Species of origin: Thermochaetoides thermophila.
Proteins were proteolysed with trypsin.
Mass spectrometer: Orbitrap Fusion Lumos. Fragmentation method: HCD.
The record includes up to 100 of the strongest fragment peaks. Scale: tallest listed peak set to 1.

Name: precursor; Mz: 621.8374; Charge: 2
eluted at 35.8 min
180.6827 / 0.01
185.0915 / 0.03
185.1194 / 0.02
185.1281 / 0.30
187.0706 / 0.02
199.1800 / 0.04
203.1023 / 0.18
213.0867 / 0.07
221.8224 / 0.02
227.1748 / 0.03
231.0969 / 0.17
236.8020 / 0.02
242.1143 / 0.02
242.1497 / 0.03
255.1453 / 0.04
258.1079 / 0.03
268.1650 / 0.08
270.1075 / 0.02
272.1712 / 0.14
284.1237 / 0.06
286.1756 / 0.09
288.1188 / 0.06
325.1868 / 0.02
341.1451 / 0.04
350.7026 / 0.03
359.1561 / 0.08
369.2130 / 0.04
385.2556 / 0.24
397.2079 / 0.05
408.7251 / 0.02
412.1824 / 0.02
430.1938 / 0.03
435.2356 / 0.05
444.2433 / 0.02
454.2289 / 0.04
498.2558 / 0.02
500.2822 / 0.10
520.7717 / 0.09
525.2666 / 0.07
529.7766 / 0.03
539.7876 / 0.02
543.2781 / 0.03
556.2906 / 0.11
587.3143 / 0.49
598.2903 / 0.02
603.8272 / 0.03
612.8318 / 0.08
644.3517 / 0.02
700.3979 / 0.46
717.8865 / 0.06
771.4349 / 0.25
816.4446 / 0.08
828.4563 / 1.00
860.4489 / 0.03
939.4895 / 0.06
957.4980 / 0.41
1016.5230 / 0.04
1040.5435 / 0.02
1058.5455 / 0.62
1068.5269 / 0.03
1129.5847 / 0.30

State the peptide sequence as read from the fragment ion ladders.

Taking the precursor at m/z 621.8374 with its charge of 2+, we get a neutral mass of 1241.660 Da.

y series | from C-terminus | start H2O + H+ (19.018):
y2 272.1712: +253.1534 = possibly P + R
y3 385.2556: +113.0844 = L/I
y4 500.2822: +115.0266 = D
y5 587.3143: +87.0321 = S
y6 700.3979: +113.0836 = L/I
y7 771.4349: +71.0370 = A
y8 828.4563: +57.0214 = G
y9 957.4980: +129.0417 = E
y10 1058.5455: +101.0475 = T
y11 1129.5847: +71.0392 = A
Spacing between the final y ion and MH+: 113.08 = L/I

b series, N-terminal end first, starting from the mass of a proton (1.007):
b2 185.1281: +184.1208 = possibly A + L/I
b3 286.1756: +101.0475 = T
b ion 543.2781: +257.1025 = possibly A + W, or C(+57.02) + P, or E + Q

Result: LATEGALSDL[253.1534], incomplete where a mass is shown. L = Leu or Ile.

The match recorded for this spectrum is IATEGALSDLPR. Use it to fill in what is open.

253.1534 Da is PR, whose residues add up to 253.154.
Total: 1241.662 Da calculated, 1241.660 Da from the precursor.

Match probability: 0.99
Fragment matches: 185.1281 (b2+), 187.0706 (internal EG), 203.1023 (internal TE-CO), 213.0867 (internal TE-H2O), 231.0969 (internal TE), 242.1497 (internal GAL), 255.1453 (y2-NH3+), 258.1079 (internal EGA), 268.1650 (b3-H2O+), 270.1075 (internal TEG-H2O), 272.1712 (y2+), 286.1756 (b3+), 288.1188 (internal TEG), 350.7026 (y6++), 359.1561 (internal ATEG), 385.2556 (y3+), 397.2079 (b4-H2O+), 454.2289 (b5-H2O+), 500.2822 (y4+), 520.7717 (y10-H2O++), 525.2666 (b6-H2O+), 529.7766 (y10++), 543.2781 (b6+), 556.2906 (y11-H2O++), 587.3143 (y5+), 612.8318 (prec-H2O++), 700.3979 (y6+), 771.4349 (y7+), 828.4563 (y8+), 939.4895 (y9-H2O+), 957.4980 (y9+), 1040.5435 (y10-H2O+), 1058.5455 (y10+), 1129.5847 (y11+)